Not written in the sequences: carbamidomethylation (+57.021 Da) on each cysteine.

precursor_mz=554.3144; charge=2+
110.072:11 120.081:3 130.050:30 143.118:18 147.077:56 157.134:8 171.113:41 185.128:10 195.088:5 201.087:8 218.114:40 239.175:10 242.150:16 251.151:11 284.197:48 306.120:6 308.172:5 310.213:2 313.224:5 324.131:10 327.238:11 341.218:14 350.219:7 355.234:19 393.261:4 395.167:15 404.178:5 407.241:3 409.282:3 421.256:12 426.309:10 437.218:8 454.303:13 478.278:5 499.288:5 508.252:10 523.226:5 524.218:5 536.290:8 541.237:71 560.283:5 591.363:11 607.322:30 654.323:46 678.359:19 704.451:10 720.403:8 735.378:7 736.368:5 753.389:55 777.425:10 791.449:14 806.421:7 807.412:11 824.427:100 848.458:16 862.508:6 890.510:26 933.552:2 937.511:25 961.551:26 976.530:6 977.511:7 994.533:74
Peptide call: LGIAVIHGEAQ
P(correct): 0.50
Runners-up: LGLAVIHGEAQ (prob. 0.50)
These differ only by I and L, which have the same mass.
Observed mass: 1106.614 Da
Ion assignments for the first candidate: 824.43 [y8]; 994.53 [y10]; 541.24 [y5]; 147.08 [y1]; 753.39 [y7]; 284.20 [b3]; 654.32 [y6]; 171.11 [b2]; 218.11 [y2]; 130.05 [y1-NH3]; 961.55 [b10]; 890.51 [b9]; 937.51 [y9]; 355.23 [b4]; 143.12 [a2]; 242.15 [internal-GIA]; 395.17 [internal-HGEA]; 341.22 [internal-GIAV]; 454.30 [b5]; 421.26 [internal-AVIH]; 327.24 [a4]; 110.07 [H immonium]; 251.15 [internal-IH]; 704.45 [b7]; 185.13 [internal-IA]; 426.31 [a5]; 324.13 [internal-HGE]; 201.09 [y2-NH3]; 437.22 [internal-IHGE]; 157.13 [internal-IA-CO]; 350.22 [internal-VIH]; 977.51 [y10-NH3]; 806.42 [y8-H2O]; 735.38 [y7-H2O]; 306.12 [internal-HGE-H2O]; 976.53 [y10-H2O]; 736.37 [y7-NH3]; 523.23 [y5-H2O]; 195.09 [internal-HG]; 308.17 [internal-IHG]; 404.18 [y4]; 407.24 [internal-VIHG]; 933.55 [a10]

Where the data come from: Sample species: Homo sapiens. The technique used to fragment the peptides was HCD.